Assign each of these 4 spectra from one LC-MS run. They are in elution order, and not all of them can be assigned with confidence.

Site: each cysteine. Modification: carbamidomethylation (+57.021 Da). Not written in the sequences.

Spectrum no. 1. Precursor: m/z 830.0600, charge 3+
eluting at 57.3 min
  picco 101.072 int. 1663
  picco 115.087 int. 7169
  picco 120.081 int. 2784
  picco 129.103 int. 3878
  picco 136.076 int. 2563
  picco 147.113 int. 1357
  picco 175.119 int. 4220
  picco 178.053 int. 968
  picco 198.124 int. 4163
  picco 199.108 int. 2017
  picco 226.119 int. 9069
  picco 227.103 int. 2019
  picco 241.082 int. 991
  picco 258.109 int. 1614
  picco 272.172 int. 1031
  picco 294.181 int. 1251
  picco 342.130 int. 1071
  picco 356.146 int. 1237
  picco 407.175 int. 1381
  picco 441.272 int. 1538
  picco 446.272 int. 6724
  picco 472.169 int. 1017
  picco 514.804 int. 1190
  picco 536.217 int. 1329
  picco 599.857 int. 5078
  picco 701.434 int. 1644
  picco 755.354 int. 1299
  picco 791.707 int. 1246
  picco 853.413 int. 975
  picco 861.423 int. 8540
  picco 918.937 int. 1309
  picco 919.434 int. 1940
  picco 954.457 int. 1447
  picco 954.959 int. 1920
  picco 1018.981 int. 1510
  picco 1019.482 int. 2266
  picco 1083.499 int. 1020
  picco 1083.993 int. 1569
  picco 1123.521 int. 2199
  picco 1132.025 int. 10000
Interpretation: PQPEEADGGLKSWRESCDSALR
Estimated probability: 90%
Mass error: +5.3 ppm
Explained intensity: 61%
Protein: F-actin-capping protein subunit alpha-1 (CAPZA1, P52907)
Neutral mass: 2487.158 Da
Matched peaks: {"imm Q": 101.072, "y1": 175.119, "a2": 198.124, "int. PE-CO": 199.108, "b2": 226.119, "int. PE": 227.103, "int. PEE": 356.146, "y4": 446.272, "y15 2+": 861.423, "y16 2+": 918.937, "y16 2+ isotope": 919.434, "y17 2+": 954.457, "y17 2+ isotope": 954.959, "y18 2+": 1018.981, "y18 2+ isotope": 1019.482, "y19 2+": 1083.499, "y19 2+ isotope": 1083.993, "y20-NH3 2+": 1123.521, "y20 2+": 1132.025}

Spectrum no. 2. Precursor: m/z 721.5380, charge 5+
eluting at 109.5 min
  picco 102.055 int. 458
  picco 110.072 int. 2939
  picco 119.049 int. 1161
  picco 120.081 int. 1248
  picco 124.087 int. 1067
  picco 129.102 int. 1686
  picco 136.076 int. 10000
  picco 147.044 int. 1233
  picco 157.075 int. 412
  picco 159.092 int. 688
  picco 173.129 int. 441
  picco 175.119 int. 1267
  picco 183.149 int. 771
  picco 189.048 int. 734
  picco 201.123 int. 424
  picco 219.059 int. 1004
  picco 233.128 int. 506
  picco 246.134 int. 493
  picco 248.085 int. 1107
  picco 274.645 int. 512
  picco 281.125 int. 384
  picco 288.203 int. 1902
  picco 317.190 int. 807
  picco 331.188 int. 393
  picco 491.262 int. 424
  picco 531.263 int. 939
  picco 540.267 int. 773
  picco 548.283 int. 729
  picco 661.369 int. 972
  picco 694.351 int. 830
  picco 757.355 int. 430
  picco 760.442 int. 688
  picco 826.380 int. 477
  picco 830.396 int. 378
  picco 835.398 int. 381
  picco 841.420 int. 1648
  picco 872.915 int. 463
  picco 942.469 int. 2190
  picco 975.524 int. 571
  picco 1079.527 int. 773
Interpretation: KYPMEHGIITNWDDMEKIWHHTFYNELR
Estimated probability: 60%
Neutral mass: 3602.654 Da
Matched peaks: {"imm E": 102.055, "imm H": 110.072, "imm F": 120.081, "imm Y": 136.076, "imm W": 159.092, "y1": 175.119, "y2": 288.203, "y8-H2O 2+": 531.263, "y8 2+": 540.267, "y5": 694.351, "y6": 841.420, "y7": 942.469, "y8": 1079.527}

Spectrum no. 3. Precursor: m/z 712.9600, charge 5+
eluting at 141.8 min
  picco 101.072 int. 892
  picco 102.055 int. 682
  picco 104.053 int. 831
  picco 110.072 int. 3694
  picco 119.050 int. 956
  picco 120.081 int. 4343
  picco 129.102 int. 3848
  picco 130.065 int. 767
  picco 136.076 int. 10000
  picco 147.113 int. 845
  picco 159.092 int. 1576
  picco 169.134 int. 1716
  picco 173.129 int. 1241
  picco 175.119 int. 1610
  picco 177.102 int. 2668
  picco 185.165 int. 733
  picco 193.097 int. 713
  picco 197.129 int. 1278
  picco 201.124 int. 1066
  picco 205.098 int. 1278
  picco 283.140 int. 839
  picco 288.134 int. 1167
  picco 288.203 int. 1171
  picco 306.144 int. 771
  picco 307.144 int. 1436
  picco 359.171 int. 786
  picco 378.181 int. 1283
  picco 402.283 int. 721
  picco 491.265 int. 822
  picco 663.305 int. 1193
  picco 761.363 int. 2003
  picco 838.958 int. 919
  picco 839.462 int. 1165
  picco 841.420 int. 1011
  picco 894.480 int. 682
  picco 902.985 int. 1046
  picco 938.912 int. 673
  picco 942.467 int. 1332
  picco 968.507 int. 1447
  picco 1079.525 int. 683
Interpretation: GFTAQVIILN(deam)HPGQISAGYAPVLDCHTAHIACK
Estimated probability: 40%
Alternative assignments: GFTAQ(deam)VIILNHPGQISAGYAPVLDCHTAHIACK [20%]; GFTAQVIILNHPGQ(deam)ISAGYAPVLDCHTAHIACK [20%]; GFTAQVIILNHPGQISAGYAPVLDCHTAHIACK as its M+1 isotope [10%]
Protein: Elongation factor 1-alpha 1 (EEF1A1, P68104)
Neutral mass: 3559.764 Da
Matched peaks (first sequence): {"imm Q": 101.072, "imm H": 110.072, "imm F": 120.081, "y1-H2O": 129.102, "imm Y": 136.076, "y1": 147.113, "int. PV-CO": 169.134, "int. IS-CO": 173.129, "a2": 177.102, "int. PV": 197.129, "int. IS": 201.124, "b2": 205.098, "int. PGQ": 283.140, "b3-H2O": 288.134, "b3": 306.144, "y2": 307.144, "b4-H2O": 359.171, "y3": 378.181, "y4": 491.265, "y11 2+": 663.305, "y13 2+": 761.363, "b16 2+": 839.462, "b18-H2O 2+": 894.480}

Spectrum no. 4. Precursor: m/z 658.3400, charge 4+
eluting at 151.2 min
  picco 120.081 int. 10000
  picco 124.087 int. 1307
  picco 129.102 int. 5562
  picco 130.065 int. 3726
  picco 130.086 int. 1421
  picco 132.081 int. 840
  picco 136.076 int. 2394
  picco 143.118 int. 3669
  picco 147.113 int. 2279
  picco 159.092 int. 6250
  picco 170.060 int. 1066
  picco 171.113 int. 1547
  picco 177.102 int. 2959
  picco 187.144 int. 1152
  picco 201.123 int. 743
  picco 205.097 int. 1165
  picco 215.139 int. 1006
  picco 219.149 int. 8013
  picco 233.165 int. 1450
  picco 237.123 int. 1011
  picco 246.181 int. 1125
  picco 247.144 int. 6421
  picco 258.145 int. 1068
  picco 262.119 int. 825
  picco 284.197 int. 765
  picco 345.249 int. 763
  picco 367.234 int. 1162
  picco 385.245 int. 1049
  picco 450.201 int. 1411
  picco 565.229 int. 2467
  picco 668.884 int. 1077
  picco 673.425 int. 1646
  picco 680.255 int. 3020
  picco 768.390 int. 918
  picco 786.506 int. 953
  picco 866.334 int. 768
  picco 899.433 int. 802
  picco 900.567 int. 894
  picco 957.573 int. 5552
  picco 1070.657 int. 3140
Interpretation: NKM(ox)DPHSMNSRVFIGNLNTLVVK
Estimated probability: 50%
Alternative assignments: NKMDPHSM(ox)NSRVFIGNLNTLVVK [40%]
These differ only in where the modification sits.
Neutral mass: 2629.331 Da
Matched peaks (first sequence): {"imm F": 120.081, "y1-H2O": 129.102, "y1-NH3": 130.086, "y1": 147.113, "y2": 246.181, "y3": 345.249, "y7-NH3 2+": 385.245, "y6": 673.425, "y7": 786.506, "y9": 957.573, "y10": 1070.657}

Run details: The sample under study is from Homo sapiens. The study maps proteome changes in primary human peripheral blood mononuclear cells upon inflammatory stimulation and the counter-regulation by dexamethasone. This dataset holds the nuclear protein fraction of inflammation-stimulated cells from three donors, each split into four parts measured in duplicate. The sample: material: peripheral blood mononuclear cells; treatment: inflammatory stimulation; extract: nuclear proteins; method: Q Exactive LC-MS/MS. The experiment used HCD for fragmentation.